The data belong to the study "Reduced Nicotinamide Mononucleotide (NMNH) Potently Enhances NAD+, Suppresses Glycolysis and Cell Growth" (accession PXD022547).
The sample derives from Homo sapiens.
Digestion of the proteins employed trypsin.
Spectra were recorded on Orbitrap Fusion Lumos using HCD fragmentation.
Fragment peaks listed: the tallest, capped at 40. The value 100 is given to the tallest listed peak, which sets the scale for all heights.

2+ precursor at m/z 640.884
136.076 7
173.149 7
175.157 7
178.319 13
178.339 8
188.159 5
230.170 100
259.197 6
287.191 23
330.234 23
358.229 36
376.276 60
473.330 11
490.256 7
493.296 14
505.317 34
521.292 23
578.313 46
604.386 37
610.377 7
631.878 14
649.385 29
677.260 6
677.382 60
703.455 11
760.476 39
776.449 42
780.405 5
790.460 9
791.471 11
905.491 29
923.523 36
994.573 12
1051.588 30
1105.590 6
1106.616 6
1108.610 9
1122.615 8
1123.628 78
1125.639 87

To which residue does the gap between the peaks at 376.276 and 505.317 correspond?
Measured gap 129.041 versus residue mass 129.043: a match to glutamate (E).

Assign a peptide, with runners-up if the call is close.
(tmt)-GAYGVVEK(tmt)
Confidence: 99%

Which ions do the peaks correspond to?
376.276,y(1)
505.317,y(2)
604.386,y(3)
703.455,y(4)
760.476,y(5)
994.573,y(7)
287.191,b(1)
358.229,b(2)
521.292,b(3)
578.313,b(4)
677.382,b(5)
776.449,b(6)
905.491,b(7)
259.197,a(1)
330.234,a(2)
493.296,a(3)
649.385,a(5)
631.878,precursor-H2O^2
136.076,Y immonium
230.170,tag ion